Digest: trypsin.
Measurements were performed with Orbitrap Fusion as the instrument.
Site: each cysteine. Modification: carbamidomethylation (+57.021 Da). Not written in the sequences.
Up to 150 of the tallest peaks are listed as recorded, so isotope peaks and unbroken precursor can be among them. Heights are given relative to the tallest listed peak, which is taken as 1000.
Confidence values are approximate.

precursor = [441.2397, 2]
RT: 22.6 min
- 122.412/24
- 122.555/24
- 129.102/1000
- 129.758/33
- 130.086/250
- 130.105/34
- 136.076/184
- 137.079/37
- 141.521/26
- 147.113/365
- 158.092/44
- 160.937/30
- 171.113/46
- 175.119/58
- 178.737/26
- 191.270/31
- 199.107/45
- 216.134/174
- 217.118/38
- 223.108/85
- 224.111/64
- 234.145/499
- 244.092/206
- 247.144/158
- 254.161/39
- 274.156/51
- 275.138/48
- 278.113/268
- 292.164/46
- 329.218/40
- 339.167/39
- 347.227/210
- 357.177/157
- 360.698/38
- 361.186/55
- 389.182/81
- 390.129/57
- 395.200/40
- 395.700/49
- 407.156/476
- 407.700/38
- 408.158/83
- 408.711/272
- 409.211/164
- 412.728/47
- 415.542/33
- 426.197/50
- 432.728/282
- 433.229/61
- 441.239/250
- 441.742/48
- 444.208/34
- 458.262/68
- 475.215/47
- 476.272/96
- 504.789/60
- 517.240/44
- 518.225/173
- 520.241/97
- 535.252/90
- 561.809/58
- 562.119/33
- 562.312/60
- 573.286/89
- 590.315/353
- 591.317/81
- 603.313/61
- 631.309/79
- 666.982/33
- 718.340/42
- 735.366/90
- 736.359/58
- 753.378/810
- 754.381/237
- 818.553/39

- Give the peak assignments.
  147.113: y1; 234.145: y2; 347.227: y3; 476.272: y4; 590.315: y5; 753.378: y6; 292.164: b2; 535.252: b4; 735.366: b6; 129.102: y1-18; 130.086: y1-17; 216.134: y2-18; 217.118: y2-17; 329.218: y3-18; 458.262: y4-18; 573.286: y5-17; 274.156: b2-18; 275.138: b2-17; 389.182: b3-17; 517.240: b4-18; 518.225: b4-17; 631.309: b5-17; 718.340: b6-17; 432.728: precursor-17^2; 441.239: precursor^2; 244.092: int NE; 278.113: int YN; 339.167: int NEL-18; 357.177: int NEL; 407.156: int YNE; 444.208: int NELS; 520.241: int YNEL; 136.076: immonium Y; 130.105: y1-18 isotope; 137.079: immonium Y isotope; 408.158: int YNE isotope; 433.229: precursor-17^2 isotope; 441.742: precursor^2 isotope; 591.317: y5 isotope; 754.381: y6 isotope

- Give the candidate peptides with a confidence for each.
  KYNELSK (0.99)

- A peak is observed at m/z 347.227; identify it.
  It is y3 at m/z 347.227: the last 3 residues (LSK), charge 1+.